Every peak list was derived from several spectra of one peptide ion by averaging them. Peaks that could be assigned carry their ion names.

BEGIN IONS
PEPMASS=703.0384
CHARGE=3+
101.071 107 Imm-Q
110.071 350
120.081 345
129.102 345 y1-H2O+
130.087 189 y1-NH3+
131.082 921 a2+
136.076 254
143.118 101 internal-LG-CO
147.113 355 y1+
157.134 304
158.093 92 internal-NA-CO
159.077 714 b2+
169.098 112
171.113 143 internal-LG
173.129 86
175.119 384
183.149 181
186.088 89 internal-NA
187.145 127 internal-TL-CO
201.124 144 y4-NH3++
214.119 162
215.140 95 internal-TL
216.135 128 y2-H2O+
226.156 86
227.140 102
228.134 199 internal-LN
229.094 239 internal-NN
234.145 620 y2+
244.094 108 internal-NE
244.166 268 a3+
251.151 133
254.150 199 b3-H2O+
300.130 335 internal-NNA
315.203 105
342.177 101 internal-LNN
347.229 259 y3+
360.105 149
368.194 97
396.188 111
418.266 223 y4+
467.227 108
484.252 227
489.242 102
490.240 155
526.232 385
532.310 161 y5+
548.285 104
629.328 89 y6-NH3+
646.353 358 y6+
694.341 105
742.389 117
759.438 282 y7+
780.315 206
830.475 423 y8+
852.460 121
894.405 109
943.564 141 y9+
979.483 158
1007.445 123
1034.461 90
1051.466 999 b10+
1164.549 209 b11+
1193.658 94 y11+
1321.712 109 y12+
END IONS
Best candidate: SALGTLNEQDLLALNNALSK with a sodium ion in place of a proton (+21.982 Da) (unlocalised), very high
Source protein: Outer membrane protein TolC (tolC, P02930) | Taxon: Escherichia coli

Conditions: The sample was obtained from Escherichia coli. Fragmentation mode: HCD.